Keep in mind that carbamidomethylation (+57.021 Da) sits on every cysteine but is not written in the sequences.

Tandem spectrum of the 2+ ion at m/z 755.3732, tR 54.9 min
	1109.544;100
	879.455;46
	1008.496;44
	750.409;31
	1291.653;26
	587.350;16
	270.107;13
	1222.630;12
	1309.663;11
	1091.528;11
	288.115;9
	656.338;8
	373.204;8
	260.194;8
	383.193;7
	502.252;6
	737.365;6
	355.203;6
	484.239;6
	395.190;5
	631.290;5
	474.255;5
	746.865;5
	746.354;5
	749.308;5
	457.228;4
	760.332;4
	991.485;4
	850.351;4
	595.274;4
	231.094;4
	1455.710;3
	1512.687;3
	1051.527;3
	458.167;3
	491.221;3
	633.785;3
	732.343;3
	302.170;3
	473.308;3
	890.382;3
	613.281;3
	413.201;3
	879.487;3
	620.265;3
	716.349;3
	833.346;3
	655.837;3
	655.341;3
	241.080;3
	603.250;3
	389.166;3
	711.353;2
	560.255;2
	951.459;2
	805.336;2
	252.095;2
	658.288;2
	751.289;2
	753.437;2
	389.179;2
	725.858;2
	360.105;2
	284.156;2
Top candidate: AESLTEEYNNVLK, 99%
Explained intensity: 76% | Bonds covered: 9 of 12 | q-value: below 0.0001 | Observed mass: 1508.732 Da | Residues whose order the peaks leave open: A1-E2, N10-V11, L12-K13
Fragment matches:
  1109.544 y9
  879.455 y7
  1008.496 y8
  750.409 y6
  1291.653 y11-H2O
  587.350 y5
  270.107 b3-H2O
  1222.630 y10
  1309.663 y11
  1091.528 y9-H2O
  288.115 b3
  260.194 y2
  383.193 b4-H2O
  502.252 b5
  484.239 b5-H2O
  631.290 b6
  474.255 a5
  746.865 precursor-NH3++
  760.332 b7
  991.485 y8-NH3
  491.221 internal YNNV
  732.343 a7
  302.170 internal SLT
  473.308 y4
  613.281 b6-H2O
  655.837 y11++ 13C
  655.341 y11++
  711.353 y12-NH3++

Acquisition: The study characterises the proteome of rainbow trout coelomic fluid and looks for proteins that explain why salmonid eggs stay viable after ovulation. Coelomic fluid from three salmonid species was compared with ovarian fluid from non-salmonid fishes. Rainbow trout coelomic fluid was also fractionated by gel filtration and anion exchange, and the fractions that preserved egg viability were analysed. Peptides were produced with trypsin as the protease. Acquired on timsTOF Pro.